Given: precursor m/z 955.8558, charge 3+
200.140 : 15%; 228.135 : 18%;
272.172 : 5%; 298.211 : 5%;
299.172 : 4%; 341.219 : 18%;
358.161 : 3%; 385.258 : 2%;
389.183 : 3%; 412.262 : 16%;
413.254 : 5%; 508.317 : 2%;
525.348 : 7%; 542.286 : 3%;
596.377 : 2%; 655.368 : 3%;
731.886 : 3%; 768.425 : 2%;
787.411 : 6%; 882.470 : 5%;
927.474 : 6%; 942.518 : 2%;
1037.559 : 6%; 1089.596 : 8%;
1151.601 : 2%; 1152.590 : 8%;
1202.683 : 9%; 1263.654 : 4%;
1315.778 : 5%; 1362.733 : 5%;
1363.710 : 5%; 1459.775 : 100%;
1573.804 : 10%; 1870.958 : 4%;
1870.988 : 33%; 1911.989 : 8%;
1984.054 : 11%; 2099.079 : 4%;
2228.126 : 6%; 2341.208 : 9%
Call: NILAILEDLPSLNPPIDHLC(cam)ELLPR (99%)
Formula: C129H213N33O38S
Calculated monoisotopic mass: 2864.5470 Da
Precursor error: -0.5 ppm
Matched intensity: 81%
Backbone bonds with an ion: 16 of 24
Protein: NADPH--cytochrome P450 reductase (pora, Q499B1)
Neutral mass: 2864.546 Da
Assigned peaks: [(272.172, "y2"), (385.258, "y3"), (787.411, "y6"), (1037.559, "y8"), (1152.590, "y9"), (1362.733, "y11"), (1459.775, "y12"), (1573.804, "y13"), (1870.988, "y16"), (1984.054, "y17"), (2099.079, "y18"), (2228.126, "y19"), (2341.208, "y20"), (228.135, "b2"), (341.219, "b3"), (412.262, "b4"), (525.348, "b5"), (882.470, "y7-H2O"), (927.474, "y16-NH3++"), (508.317, "b5-NH3"), (200.140, "a2"), (298.211, "internal ILA"), (358.161, "internal LED")]

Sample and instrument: The material is from Danio rerio. Recorded for this sample: material: regenerating mandible tissue. Protein cleavage by trypsin. The instrument was Q Exactive HF. Where isotope peaks gave a fragment's charge, it was converted to its singly charged m/z.